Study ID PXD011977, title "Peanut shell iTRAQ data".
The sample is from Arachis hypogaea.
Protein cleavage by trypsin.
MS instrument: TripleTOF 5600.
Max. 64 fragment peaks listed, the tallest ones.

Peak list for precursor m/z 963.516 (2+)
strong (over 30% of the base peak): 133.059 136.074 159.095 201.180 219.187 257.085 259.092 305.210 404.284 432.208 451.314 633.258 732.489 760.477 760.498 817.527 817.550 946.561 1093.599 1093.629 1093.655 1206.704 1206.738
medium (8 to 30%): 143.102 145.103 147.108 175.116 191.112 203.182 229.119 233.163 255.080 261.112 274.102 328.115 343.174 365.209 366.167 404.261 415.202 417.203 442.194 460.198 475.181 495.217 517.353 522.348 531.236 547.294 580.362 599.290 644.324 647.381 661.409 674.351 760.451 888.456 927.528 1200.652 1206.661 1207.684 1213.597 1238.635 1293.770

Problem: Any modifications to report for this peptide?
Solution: Yes, the peptide has an iTRAQ 8-plex tag on the N-terminus.

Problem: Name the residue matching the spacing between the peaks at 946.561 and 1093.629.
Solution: It works out to 147.068, which fits phenylalanine (F) (residue mass 147.068).

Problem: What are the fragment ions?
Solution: 133.059 = y1 +N, 261.112 = y3 +AG, 417.203 = y5 +GV, 404.284 = b1 +[iTRAQ8plex]-V, 517.353 = b2 +L, 661.409 = b4 +SG, 760.477 = b5 +V, 946.561 = b6 +W, 1093.629 = b7 +F, 1206.704 = b8 +I, 305.210 = tag ion

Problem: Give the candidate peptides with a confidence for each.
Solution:
1) [iTRAQ8plex]-VLSGVWFISTDGVAGN (prob. 99%)

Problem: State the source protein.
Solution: GRAM domain-containing protein (Ahy_A05g023618, A0A445D405), residues 254 to 269 (shared; other genes: 4).

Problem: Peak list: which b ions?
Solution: b1, b2, b4, b5, b6, b7 and b8.

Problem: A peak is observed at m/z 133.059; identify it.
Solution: m/z 133.059 is y1: the last residue (N), charge 1+.